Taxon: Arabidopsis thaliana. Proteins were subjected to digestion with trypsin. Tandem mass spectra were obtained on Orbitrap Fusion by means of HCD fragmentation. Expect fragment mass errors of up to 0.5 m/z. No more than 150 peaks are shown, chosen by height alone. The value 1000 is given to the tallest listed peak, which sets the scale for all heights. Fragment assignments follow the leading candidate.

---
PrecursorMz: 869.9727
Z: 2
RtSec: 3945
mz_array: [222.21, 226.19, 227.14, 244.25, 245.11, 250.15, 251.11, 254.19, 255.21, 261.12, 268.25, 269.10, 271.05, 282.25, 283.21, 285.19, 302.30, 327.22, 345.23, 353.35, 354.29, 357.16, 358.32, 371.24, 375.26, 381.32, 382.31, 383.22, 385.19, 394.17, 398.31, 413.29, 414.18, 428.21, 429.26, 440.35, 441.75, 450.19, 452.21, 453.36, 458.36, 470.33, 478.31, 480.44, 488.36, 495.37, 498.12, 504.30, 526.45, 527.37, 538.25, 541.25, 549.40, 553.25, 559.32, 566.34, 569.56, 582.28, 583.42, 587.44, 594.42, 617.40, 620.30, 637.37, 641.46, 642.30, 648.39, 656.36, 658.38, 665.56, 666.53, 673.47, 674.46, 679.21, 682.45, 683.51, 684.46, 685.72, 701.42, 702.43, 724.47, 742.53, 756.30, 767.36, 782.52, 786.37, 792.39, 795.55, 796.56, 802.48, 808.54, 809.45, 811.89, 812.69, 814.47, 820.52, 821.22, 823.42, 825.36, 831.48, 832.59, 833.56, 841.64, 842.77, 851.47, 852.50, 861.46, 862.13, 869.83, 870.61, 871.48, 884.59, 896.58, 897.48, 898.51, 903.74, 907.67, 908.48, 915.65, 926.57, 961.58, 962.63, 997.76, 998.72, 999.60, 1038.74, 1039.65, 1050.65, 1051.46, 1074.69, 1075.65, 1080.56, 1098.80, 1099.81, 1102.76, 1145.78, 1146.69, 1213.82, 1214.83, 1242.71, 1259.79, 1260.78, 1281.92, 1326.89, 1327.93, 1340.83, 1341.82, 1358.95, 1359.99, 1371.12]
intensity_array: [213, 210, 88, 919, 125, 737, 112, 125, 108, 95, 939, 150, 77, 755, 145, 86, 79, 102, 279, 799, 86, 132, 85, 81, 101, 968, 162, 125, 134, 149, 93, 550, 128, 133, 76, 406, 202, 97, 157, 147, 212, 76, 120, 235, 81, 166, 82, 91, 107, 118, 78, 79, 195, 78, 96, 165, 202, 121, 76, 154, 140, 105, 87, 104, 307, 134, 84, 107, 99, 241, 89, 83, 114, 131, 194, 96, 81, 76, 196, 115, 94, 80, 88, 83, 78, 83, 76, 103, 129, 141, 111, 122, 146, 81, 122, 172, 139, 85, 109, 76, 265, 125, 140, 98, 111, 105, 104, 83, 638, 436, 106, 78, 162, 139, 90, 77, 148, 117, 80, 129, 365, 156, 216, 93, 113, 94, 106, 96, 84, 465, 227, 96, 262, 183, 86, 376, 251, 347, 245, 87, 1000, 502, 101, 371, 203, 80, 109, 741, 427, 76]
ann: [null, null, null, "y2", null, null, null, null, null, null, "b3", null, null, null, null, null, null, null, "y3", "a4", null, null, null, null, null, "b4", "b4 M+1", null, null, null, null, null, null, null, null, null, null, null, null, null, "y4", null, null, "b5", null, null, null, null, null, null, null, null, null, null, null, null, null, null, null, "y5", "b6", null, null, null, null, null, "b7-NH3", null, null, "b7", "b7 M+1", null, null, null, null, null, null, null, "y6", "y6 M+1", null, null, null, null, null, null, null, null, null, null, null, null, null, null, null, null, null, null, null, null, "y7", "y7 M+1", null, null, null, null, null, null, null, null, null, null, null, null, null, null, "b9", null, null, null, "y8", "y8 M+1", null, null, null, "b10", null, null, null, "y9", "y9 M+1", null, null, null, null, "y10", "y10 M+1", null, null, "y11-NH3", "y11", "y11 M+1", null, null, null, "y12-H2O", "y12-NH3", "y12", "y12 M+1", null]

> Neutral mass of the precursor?
Take the m/z, subtract 1.00728, multiply what remains by 2, and you get 1737.931 Da.

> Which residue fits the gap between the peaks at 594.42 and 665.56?
Observed difference: 71.14. Matching residue: alanine (A). Residue mass: 71.04.

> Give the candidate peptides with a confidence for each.
VPAIVNALEMNELTPK 0.99

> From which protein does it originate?
Histone deacetylase 14, chloroplastic (HDA14, Q941D6), residues 87 to 102 (not unique: other genes encoding it, 2).

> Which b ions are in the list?
b3, b4, b5, b6, b7, b9 and b10.